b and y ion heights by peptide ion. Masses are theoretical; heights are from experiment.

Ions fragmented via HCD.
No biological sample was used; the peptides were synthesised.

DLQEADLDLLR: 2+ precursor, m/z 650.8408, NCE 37
175.119 514 y1
229.118 576 b2
288.203 186 y2
357.177 192 b3
401.287 887 y3
486.219 79 b4
516.314 426 y4
629.398 937 y5
672.284 11 b6
744.425 642 y6
815.462 999 y7
944.505 970 y8
1072.563 243 y9

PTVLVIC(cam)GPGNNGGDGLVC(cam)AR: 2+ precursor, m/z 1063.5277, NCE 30
175.119 89 y1
199.108 163 b2
298.176 605 b3
406.187 196 y3
411.260 999 b4
505.255 144 y4
510.329 718 b5
623.413 196 b6
675.361 532 y6
783.443 64 b7
904.431 168 y9
1018.473 141 y10
1286.591 491 y13
1343.612 916 y14
1503.643 944 y15
1616.727 734 y16
1715.795 233 y17

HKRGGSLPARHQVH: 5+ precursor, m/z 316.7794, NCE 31
156.077 999 y1
240.146 64 b4^2+
246.145 9 b7^3+
255.145 97 y2
268.656 92 b5^2+
282.156 134 y7^3+
312.172 515 b6^2+
338.686 25 y5^2+
354.209 41 b10^3+
368.714 169 b7^2+
374.204 222 y6^2+
383.204 17 y3
417.241 16 b8^2+
422.730 267 y7^2+
452.759 16 b9^2+
479.284 34 b4
520.263 33 y4
530.810 11 b10^2+
536.305 16 b5
623.337 29 b6
676.364 16 y5
747.401 39 y6

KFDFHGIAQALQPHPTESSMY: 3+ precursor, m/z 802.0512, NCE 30
182.081 999 y1
313.122 170 y2
366.677 41 b6^2+
391.198 35 b3
423.219 47 b7^2+
458.737 42 b8^2+
522.767 129 b9^2+
558.285 207 b10^2+
614.827 73 b11^2+
675.325 111 b5
678.857 63 b12^2+
732.346 53 b6
795.912 127 b14^2+
814.329 60 y7
845.430 63 b7
894.963 37 b16^2+
916.468 46 b8
959.484 105 b17^2+
1003.000 106 b18^2+
1044.526 53 b9
1046.516 321 b19^2+
1048.440 135 y9
1112.036 170 b20^2+
1115.563 42 b10
1228.647 69 b11
1356.706 65 b12
1360.620 89 y12

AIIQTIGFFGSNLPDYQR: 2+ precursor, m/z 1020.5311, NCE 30
175.119 138 y1
185.128 290 b2
298.213 125 b3
303.178 65 y2
426.271 111 b4
466.241 302 y3
527.319 187 b5
678.321 781 y5
791.405 134 y6
905.448 89 y7
992.480 153 y8
1049.501 500 y9
1196.569 494 y10
1343.638 199 y11
1400.659 999 y12
1513.743 240 y13
1614.791 243 y14
1742.850 88 y15

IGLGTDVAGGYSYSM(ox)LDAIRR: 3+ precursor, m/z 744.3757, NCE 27
171.113 143 b2
175.119 46 y1
258.174 50 y4^2+
284.197 59 b3
341.218 40 b4
442.266 9 b5
515.341 71 y4
557.293 54 b6
614.311 18 y10^2+
656.361 17 b7
695.843 16 y11^2+
724.354 96 y12^2+
752.864 503 y13^2+
788.383 915 y14^2+
837.917 344 y15^2+
895.431 485 y16^2+
945.954 312 y17^2+
974.465 999 y18^2+
1031.007 106 y19^2+
1059.518 465 y20^2+

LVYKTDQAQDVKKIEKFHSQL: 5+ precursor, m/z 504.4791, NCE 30
132.102 999 y1
213.160 367 b2
260.160 86 y2
452.938 228 y11^3+
484.251 79 y4
491.280 73 y12^3+
501.274 82 y8^2+
557.646 57 y14^3+
565.322 82 y9^2+
629.369 262 y10^2+
672.357 462 y17^3+
678.904 358 y11^2+
715.055 267 y18^3+
720.393 93 b6
736.417 243 y12^2+
759.415 92 y6
759.420 92 b13^2+
769.409 144 y19^3+
800.446 105 y13^2+
835.965 201 y14^2+

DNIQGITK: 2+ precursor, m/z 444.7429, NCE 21
147.113 163 y1
230.077 999 b2
248.160 368 y2
273.666 12 y5^2+
330.208 122 y6^2+
343.161 310 b3
361.245 39 y3
387.229 45 y7^2+
418.266 801 y4
471.220 30 b4
528.241 28 b5
546.325 867 y5
641.325 32 b6
659.409 726 y6
742.373 15 b7